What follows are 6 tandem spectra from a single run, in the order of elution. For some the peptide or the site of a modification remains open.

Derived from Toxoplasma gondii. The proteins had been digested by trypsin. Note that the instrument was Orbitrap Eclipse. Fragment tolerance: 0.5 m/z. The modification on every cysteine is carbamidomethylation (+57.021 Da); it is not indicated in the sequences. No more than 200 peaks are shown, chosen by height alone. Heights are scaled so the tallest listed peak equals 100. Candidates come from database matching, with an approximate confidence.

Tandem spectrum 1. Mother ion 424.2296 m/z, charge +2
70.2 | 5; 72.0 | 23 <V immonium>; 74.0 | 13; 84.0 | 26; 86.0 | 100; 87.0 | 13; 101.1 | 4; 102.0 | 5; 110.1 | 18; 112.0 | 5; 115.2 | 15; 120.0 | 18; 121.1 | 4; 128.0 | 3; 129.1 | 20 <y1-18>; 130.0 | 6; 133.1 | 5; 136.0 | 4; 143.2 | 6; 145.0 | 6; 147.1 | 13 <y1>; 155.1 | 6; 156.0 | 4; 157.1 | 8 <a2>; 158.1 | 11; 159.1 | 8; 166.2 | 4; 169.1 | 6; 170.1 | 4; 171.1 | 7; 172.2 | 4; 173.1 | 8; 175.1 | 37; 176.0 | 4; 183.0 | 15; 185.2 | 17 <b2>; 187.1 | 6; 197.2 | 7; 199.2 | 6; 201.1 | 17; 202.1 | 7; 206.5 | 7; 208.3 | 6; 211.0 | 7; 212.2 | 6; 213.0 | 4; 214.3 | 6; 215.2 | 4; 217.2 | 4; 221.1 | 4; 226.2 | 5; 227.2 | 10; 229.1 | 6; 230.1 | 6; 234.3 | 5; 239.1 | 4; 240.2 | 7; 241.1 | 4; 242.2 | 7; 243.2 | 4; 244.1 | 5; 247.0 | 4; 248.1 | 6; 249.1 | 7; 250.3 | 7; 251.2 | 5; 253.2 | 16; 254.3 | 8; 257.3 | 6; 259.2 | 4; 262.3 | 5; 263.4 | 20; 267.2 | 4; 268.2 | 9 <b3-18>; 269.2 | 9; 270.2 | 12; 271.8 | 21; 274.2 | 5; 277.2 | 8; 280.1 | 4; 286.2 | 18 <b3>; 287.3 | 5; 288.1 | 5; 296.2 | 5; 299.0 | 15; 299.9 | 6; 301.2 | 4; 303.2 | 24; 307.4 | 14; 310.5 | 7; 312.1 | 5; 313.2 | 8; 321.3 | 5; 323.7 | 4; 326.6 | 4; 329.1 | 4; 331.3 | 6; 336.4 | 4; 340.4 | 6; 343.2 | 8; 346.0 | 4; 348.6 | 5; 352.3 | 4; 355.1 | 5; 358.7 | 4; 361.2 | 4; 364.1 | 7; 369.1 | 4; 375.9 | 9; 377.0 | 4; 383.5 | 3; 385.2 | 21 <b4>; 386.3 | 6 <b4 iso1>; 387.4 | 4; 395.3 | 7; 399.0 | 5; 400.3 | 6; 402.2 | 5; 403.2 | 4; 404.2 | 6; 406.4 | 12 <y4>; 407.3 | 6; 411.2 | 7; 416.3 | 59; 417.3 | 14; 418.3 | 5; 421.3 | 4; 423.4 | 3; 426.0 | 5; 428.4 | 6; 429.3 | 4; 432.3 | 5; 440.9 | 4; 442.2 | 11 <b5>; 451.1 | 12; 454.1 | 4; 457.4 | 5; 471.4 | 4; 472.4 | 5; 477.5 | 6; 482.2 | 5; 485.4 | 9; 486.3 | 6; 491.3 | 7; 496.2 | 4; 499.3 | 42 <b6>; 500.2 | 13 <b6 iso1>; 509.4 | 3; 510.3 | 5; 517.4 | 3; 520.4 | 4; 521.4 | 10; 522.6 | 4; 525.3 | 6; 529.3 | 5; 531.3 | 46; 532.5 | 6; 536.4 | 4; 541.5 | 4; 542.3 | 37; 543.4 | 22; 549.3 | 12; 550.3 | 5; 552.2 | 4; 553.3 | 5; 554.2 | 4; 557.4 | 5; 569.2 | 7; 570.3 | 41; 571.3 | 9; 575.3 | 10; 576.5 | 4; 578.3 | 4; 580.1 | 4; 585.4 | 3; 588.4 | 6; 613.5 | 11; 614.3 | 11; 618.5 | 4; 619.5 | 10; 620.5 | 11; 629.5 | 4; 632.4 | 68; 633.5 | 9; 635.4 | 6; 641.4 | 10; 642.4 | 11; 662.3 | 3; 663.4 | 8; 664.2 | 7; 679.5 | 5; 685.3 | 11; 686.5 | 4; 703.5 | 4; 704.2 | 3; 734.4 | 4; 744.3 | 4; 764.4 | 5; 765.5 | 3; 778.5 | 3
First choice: LATVGGDSK - moderate, 75%

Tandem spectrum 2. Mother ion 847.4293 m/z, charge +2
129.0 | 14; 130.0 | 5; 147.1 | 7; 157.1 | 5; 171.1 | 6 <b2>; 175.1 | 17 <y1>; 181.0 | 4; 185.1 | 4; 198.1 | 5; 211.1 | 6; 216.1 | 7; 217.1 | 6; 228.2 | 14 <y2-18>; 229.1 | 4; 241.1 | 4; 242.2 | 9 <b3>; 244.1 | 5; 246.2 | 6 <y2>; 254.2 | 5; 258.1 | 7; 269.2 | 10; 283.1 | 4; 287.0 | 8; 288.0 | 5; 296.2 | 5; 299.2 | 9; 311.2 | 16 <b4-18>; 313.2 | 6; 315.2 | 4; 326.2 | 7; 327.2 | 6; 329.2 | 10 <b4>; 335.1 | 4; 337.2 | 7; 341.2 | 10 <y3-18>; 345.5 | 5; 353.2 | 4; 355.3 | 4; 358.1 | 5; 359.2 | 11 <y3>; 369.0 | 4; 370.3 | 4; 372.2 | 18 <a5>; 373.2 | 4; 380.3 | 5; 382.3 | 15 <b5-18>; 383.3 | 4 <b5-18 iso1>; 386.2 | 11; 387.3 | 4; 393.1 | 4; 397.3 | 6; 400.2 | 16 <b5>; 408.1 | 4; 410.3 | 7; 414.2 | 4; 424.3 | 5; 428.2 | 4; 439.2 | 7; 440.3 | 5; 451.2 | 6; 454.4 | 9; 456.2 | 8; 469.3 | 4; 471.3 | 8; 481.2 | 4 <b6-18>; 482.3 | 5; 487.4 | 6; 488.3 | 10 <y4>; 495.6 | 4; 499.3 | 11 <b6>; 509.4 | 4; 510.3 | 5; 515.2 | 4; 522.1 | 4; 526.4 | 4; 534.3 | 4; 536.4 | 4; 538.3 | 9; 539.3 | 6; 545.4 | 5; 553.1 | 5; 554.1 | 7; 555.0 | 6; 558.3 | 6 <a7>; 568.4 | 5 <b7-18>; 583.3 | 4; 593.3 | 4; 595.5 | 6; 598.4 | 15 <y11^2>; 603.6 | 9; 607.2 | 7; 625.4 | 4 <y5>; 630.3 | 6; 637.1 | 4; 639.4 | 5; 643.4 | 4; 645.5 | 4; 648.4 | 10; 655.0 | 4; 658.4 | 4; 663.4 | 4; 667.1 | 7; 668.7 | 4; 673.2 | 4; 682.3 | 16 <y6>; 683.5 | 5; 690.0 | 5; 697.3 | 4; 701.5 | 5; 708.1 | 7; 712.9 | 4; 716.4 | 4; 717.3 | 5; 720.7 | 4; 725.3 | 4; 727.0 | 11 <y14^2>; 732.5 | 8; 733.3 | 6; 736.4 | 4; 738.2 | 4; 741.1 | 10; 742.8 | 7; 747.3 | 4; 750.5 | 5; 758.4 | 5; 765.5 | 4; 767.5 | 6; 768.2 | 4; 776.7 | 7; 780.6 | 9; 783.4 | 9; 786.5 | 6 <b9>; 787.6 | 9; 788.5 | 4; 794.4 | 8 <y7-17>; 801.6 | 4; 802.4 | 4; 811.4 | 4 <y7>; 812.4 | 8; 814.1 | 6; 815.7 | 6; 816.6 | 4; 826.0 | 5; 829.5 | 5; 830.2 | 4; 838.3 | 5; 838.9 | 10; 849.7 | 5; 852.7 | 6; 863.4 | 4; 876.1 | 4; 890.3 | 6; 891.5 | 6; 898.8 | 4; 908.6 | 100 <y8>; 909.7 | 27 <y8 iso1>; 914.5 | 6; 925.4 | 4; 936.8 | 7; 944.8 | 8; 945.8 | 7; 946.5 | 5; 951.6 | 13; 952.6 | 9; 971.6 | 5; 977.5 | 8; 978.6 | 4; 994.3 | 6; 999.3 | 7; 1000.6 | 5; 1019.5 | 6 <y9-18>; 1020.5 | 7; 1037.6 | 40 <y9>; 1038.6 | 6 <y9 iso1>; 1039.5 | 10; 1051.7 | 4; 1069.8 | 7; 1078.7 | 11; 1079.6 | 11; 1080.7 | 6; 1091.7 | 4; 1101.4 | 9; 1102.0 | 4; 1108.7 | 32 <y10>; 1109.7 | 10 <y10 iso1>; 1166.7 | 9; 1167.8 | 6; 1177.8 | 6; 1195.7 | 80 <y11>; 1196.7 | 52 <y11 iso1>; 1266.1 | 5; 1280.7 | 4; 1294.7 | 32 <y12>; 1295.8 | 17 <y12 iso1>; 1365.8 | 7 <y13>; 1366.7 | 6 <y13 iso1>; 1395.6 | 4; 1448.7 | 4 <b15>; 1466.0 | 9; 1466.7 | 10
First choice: LGASAVSAEPEGHELAR - very strong, 99%
Mass error: +0.6 ppm | Order taken from the database: L1-G2

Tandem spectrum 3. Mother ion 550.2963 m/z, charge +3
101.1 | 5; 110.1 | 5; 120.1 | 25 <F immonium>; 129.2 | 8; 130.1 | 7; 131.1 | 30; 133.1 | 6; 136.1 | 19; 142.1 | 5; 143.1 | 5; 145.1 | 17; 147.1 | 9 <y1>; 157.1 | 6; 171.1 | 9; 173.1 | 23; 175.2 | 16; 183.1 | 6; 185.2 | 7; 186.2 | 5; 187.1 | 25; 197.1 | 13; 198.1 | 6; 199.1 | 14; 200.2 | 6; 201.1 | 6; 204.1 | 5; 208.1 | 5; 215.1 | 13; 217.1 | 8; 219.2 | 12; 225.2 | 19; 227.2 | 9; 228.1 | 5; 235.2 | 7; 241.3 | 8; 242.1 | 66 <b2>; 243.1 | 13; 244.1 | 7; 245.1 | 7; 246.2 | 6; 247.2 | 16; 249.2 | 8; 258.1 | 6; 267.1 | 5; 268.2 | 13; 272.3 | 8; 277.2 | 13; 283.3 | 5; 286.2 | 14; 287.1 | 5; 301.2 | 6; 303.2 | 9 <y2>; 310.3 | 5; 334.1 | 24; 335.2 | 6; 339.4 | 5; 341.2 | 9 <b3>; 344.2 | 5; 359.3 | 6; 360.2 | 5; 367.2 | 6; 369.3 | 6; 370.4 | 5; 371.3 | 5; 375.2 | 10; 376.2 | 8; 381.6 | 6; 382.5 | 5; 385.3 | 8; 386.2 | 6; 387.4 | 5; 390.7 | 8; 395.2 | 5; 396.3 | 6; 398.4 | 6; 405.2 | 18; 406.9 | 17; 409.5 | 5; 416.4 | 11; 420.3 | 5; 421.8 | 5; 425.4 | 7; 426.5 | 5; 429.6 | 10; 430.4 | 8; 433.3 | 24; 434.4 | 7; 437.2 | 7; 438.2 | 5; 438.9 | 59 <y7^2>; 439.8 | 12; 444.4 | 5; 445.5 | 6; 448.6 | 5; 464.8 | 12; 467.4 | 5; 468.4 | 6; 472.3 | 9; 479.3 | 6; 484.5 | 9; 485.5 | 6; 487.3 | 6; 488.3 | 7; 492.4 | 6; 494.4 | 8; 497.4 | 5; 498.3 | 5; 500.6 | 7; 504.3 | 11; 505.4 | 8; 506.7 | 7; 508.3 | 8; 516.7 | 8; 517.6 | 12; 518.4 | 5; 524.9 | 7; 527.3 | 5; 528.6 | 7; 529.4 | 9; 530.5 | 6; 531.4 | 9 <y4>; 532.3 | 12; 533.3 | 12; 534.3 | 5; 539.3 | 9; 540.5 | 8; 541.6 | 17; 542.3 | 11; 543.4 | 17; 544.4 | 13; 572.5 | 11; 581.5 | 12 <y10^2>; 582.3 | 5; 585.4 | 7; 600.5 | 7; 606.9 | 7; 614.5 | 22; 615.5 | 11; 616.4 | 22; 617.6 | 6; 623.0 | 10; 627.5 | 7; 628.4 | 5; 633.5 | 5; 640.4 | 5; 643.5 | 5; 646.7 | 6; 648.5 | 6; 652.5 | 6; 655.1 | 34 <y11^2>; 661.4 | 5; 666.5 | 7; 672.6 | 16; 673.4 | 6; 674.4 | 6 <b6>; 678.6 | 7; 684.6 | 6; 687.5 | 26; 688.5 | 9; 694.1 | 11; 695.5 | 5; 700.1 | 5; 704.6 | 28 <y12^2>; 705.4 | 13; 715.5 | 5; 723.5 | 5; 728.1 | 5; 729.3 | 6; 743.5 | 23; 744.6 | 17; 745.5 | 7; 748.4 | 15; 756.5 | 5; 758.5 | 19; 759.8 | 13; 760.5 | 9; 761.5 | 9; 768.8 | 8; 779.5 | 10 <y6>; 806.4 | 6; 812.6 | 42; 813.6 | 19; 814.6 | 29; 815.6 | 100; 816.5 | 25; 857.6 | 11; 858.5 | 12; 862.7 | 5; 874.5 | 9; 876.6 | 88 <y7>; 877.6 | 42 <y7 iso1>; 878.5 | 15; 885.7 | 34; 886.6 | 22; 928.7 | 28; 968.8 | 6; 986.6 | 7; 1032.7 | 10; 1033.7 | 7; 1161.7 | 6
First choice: LQVFEGVPTM(+15.99)VERK - very strong, 99%
Mass error: +1.0 ppm | Order taken from the database: L1-Q2, E5-G6, T9-M10, V11-E12

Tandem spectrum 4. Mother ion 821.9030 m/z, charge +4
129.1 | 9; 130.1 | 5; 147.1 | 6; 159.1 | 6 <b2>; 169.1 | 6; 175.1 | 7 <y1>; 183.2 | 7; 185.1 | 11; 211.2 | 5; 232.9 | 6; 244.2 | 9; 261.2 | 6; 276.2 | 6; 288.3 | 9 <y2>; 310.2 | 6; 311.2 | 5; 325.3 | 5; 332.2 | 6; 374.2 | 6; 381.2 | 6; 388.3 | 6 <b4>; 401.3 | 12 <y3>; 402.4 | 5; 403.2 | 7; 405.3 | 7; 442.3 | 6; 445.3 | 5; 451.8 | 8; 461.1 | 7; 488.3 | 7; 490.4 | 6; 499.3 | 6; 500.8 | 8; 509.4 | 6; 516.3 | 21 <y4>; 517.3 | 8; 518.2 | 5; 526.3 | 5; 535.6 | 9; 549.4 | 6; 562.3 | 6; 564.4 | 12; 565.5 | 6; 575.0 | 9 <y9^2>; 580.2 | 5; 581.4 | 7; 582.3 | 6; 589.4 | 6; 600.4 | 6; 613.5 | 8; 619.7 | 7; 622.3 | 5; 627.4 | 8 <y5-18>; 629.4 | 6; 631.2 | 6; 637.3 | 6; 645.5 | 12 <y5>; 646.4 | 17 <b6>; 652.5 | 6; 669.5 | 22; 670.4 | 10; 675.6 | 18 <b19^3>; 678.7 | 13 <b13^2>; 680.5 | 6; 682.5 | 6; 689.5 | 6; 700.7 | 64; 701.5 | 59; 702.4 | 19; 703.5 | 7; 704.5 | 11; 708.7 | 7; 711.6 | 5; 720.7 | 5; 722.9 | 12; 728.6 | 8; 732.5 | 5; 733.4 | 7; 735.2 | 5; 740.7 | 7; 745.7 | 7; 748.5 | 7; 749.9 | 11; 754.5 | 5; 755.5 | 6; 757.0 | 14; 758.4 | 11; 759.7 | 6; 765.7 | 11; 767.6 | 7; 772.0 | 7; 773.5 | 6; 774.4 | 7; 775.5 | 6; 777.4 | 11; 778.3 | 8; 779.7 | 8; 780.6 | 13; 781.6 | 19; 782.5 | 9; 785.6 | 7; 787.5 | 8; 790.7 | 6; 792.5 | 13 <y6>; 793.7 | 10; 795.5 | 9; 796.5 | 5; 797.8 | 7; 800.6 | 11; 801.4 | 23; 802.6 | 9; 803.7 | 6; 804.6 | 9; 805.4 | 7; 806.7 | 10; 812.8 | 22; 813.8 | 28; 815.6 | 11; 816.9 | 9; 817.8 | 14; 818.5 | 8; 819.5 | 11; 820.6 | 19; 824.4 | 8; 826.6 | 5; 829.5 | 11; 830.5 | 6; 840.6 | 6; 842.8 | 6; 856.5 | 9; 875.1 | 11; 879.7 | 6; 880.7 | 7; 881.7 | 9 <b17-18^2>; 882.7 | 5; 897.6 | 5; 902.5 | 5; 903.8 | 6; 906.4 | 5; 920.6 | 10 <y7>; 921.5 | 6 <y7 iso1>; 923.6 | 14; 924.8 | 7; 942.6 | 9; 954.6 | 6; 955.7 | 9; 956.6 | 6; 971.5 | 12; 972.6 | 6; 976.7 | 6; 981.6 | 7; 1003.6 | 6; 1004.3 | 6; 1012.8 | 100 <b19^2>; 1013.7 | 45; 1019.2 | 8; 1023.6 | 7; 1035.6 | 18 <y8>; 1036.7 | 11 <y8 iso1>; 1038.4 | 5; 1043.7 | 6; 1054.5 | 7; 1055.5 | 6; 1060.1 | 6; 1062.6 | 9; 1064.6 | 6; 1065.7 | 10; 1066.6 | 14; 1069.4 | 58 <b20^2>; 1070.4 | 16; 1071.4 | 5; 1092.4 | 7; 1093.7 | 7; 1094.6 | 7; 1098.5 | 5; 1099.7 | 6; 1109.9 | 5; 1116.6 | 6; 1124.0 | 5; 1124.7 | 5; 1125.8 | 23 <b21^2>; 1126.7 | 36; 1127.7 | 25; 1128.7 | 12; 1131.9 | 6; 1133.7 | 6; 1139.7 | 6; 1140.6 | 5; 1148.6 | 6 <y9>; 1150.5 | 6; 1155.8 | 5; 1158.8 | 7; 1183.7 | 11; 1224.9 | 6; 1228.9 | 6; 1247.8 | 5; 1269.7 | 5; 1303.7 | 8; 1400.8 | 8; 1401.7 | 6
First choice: TGTQEEKPVSAARPPETEDILDQM(+15.99)EDLLR - very strong, 99%
Mass error: -1.5 ppm | Order taken from the database: T1-G2, T3-Q4, K7-R13, P14-D19

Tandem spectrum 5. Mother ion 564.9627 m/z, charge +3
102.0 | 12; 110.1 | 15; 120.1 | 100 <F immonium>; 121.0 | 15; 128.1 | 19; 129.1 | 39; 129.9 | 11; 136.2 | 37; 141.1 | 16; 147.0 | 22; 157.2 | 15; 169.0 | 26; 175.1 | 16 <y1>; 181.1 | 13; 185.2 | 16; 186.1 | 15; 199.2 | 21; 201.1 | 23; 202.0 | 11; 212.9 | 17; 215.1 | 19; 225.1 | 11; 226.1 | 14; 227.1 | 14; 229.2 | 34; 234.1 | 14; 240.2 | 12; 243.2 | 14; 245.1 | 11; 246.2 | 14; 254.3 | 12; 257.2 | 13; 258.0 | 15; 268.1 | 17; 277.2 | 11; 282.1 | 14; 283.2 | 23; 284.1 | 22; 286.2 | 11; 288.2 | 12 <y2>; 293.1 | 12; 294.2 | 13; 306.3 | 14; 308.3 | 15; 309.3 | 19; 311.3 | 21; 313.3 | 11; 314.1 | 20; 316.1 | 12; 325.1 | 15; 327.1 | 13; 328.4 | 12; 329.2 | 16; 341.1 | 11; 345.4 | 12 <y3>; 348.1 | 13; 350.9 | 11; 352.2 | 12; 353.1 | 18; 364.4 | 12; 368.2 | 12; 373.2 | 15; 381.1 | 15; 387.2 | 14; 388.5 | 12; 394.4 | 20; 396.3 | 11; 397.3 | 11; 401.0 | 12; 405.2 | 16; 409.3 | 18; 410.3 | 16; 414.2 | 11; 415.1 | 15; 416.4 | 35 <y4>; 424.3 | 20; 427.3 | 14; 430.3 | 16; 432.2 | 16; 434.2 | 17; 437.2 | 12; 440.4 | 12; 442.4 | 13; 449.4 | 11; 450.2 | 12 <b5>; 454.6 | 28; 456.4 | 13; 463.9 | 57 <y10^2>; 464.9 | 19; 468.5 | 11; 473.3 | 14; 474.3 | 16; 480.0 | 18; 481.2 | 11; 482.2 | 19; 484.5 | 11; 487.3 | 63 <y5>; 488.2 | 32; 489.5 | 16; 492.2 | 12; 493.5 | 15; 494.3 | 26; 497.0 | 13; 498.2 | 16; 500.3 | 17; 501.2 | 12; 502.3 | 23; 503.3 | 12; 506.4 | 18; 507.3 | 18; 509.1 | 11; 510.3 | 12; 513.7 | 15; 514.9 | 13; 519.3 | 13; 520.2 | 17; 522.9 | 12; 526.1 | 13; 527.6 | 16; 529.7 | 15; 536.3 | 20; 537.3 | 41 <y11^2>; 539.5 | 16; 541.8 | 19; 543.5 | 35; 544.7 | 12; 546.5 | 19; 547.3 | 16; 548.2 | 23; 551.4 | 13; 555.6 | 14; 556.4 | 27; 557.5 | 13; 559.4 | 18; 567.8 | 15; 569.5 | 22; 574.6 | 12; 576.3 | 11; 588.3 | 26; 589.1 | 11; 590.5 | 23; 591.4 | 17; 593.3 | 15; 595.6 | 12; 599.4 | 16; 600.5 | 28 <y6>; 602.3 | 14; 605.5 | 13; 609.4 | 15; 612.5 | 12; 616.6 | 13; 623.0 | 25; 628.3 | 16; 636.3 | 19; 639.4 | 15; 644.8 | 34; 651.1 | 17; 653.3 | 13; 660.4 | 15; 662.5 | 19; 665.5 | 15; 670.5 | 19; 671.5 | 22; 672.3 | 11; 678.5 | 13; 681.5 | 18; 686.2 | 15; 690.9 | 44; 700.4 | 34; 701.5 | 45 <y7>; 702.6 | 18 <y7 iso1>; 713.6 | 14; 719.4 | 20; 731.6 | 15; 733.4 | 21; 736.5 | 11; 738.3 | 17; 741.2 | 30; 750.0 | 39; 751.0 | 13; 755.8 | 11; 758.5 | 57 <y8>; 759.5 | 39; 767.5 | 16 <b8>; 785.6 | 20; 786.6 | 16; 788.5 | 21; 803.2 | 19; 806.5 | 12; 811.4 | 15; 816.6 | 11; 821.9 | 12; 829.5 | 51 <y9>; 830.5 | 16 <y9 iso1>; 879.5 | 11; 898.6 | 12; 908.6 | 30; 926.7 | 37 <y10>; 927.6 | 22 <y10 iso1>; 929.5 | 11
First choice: GSM(+15.99)ASGLFPAGTIAAGLR - very strong, 99%
Mass error: -0.1 ppm | Order taken from the database: G1-S5, G6-L7

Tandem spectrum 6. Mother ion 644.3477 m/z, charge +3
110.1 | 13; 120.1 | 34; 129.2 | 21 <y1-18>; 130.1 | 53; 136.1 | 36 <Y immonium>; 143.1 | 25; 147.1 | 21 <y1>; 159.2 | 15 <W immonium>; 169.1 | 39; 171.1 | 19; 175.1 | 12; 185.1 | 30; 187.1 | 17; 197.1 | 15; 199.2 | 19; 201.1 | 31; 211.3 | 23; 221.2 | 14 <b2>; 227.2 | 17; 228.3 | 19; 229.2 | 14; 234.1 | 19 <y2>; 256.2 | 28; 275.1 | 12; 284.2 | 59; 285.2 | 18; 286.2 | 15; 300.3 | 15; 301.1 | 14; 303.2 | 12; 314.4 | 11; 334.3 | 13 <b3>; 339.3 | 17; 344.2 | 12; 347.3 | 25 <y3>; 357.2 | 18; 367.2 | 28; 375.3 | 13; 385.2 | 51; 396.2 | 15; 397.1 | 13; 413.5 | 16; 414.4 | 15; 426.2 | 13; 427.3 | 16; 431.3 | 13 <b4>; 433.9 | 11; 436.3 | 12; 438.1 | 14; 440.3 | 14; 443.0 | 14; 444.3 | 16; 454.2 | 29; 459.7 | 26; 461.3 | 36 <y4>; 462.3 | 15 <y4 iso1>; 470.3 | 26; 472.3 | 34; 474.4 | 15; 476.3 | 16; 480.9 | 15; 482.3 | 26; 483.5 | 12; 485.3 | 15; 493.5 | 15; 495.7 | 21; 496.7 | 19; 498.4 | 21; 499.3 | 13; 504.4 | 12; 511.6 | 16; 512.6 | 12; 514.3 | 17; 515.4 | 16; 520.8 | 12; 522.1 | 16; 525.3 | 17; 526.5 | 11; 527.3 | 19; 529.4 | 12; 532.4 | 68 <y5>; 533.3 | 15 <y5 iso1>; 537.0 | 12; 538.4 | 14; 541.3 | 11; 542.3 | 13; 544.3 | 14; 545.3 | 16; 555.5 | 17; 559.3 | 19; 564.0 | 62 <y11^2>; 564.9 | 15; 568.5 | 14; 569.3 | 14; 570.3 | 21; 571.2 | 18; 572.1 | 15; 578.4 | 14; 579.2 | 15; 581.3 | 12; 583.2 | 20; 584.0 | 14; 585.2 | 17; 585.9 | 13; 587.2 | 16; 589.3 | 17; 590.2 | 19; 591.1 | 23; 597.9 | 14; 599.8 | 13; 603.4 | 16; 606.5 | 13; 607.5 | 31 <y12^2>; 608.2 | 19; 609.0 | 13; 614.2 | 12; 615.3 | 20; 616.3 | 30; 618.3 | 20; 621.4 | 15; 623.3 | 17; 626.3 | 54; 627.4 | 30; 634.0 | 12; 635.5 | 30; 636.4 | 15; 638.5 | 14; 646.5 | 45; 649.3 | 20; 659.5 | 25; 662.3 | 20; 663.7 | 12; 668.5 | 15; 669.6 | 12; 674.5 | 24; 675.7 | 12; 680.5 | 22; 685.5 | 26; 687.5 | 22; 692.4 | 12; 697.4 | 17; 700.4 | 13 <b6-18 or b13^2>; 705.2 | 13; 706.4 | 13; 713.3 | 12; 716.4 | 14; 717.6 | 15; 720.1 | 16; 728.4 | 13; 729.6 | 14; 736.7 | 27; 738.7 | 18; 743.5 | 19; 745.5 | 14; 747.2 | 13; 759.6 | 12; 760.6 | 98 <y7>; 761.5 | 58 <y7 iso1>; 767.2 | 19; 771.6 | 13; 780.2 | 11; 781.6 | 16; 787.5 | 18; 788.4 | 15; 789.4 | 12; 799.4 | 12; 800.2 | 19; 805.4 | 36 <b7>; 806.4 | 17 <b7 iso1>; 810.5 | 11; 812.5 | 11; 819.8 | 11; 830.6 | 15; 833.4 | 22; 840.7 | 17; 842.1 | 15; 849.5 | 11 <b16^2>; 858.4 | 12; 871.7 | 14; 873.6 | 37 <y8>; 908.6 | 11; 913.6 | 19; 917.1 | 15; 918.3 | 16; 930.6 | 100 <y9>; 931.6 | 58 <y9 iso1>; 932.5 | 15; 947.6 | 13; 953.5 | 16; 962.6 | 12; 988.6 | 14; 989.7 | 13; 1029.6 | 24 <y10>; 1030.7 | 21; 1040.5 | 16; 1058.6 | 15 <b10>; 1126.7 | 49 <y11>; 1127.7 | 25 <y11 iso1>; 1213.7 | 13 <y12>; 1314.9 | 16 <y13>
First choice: YGIPWTSPVGIDLANLSK - very strong, 99%
Mass error: +0.7 ppm | Order taken from the database: Y1-G2, D12-L13